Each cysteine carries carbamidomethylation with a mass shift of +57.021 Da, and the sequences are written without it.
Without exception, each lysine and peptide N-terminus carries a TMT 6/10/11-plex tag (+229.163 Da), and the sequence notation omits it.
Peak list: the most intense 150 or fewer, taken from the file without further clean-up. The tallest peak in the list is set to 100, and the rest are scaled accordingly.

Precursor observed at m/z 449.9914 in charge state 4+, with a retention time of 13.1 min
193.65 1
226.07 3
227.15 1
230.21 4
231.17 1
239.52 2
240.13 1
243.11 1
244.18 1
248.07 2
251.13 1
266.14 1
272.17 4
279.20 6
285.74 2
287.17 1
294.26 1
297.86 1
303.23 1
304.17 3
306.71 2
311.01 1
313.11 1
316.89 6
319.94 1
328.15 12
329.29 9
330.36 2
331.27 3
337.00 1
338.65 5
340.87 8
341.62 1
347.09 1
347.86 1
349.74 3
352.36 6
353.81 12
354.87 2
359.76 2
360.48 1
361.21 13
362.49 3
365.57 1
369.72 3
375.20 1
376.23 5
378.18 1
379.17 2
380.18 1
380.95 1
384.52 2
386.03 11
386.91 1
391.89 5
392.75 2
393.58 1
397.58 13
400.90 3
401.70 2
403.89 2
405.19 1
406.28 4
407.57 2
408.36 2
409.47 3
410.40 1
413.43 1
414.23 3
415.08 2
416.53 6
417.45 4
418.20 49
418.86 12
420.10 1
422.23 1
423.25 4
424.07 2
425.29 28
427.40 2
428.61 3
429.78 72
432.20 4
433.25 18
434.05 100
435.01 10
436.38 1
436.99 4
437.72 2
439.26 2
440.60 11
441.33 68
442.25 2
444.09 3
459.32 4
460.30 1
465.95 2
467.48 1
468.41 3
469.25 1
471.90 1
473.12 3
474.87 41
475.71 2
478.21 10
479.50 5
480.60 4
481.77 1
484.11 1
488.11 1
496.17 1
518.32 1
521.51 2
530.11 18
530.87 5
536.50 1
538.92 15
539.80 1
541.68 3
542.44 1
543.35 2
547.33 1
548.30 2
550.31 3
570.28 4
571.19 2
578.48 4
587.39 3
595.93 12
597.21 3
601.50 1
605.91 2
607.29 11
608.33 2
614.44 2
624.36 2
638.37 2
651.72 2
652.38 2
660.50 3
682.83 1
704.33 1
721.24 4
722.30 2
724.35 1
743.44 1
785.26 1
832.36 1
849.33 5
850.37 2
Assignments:
m/z 418.20: y5^2
m/z 474.87: y6^2
m/z 425.29: b5^2
m/z 433.25: y2
m/z 538.92: y7^2
m/z 397.58: y8^3
m/z 361.21: b4^2
m/z 595.93: y8^2
m/z 607.29: b3
m/z 440.60: y9^3
m/z 478.21: b2
m/z 849.33: b5
m/z 376.23: y1
m/z 570.28: y3
m/z 721.24: b4
m/z 331.27: b1
m/z 850.37: b5 iso1
m/z 608.33: b3 iso1
m/z 722.30: b4 iso1
Hits: {"TM(ox)ENQIHQHGK": "near certain, 99%"}
Matched intensity: 30% | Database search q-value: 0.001 | Protein: Synaptic vesicle glycoprotein 2B (Sv2b, Q8BG39) | Taxon: Mus musculus | Order not fixed by the main ion series: H7-Q8

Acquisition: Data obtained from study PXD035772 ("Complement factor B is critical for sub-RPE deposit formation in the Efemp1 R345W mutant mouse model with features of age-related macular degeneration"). Derived from Mus musculus. The study tests whether alternative complement pathway factor B (Cfb) is needed for sub-RPE deposit formation in Efemp1 R345W knock-in mice, a model with features of age-related macular degeneration. Eye proteomes from aged mice of different genotypes were compared by TMT11 multiplexed quantitative proteomics. All runs are fractions of one pooled labelled sample. Cleaved with trypsin. For these measurements the instrument was Orbitrap Fusion Lumos and fragmentation was done by CID. Fragments were measured at unit resolution, so match them within 0.5 m/z.